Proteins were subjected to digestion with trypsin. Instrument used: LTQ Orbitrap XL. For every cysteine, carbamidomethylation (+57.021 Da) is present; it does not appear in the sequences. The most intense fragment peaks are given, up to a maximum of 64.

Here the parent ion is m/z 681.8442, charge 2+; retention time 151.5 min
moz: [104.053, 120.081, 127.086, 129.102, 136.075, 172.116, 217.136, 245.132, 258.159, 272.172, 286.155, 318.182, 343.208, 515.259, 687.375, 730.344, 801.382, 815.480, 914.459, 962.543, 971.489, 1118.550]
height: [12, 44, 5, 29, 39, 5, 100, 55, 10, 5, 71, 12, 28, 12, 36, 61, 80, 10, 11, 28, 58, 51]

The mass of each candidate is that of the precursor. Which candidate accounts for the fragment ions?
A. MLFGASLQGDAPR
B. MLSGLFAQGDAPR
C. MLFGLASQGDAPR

Option C.

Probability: 0.99
Labelled peaks:
272.172  y2+
343.208  y3+
515.259  y5+
730.344  y7+
801.382  y8+
914.459  y9+
971.489  y10+
1118.550  y11+
245.132  b2+
217.136  a2+
318.182  LFG internal
104.053  imm(M)
120.081  imm(F)